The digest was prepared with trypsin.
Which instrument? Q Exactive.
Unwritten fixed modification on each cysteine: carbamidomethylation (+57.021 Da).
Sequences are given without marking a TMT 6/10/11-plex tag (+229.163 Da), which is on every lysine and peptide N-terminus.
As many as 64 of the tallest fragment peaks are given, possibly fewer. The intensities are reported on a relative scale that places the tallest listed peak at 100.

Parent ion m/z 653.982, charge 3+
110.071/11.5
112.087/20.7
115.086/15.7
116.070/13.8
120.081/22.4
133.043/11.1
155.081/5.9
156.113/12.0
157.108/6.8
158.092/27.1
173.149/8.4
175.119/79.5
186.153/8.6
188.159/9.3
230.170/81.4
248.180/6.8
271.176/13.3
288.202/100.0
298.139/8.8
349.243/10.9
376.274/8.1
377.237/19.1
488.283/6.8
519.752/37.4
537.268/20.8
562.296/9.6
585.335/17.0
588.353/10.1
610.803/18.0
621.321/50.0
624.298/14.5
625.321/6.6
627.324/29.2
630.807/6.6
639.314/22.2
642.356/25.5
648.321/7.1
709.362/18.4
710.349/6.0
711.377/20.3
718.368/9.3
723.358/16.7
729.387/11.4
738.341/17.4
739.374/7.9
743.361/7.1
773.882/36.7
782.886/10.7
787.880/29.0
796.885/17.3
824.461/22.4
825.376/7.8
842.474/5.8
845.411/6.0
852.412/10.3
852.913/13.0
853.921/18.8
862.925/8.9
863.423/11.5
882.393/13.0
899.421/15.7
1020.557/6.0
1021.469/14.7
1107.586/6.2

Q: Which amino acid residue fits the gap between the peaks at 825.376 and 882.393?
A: The difference is 57.017, which corresponds to glycine (G), residue mass 57.021.

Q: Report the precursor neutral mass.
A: A neutral mass of 1958.924 Da follows from (m/z − 1.00728) × 3.

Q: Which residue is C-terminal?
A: Arginine, R.

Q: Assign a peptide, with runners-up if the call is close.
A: FCSNSGRLS[Phospho]GPAELR - secure, 99%

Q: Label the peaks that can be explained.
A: {"288.202": "y2+", "230.170": "whole tag", "175.119": "y1+", "621.321": "parent-H3PO4+++", "519.752": "b7++", "787.880": "b13-H3PO4++", "158.092": "y1-NH3+", "642.356": "y6+", "120.081": "imm(F)", "824.461": "y8-H3PO4+", "639.314": "b10-H3PO4++", "537.268": "b2+", "112.087": "imm(R-NH3)", "711.377": "y7-H3PO4+", "377.237": "b1+", "610.803": "b9-H3PO4++", "738.341": "b4+", "585.335": "y5+", "723.358": "b12-H3PO4++", "1021.469": "b7-NH3+", "624.298": "b3+", "271.176": "y2-NH3+", "882.393": "b6+", "133.043": "imm(C(cam))", "349.243": "a1+", "298.139": "internal PAE", "825.376": "b5+", "743.361": "y14-H3PO4++", "157.108": "y1-H2O+", "488.283": "y4+", "710.349": "a4+", "155.081": "internal GP"}

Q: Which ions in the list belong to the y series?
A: y1, y2, y4, y5 and y6.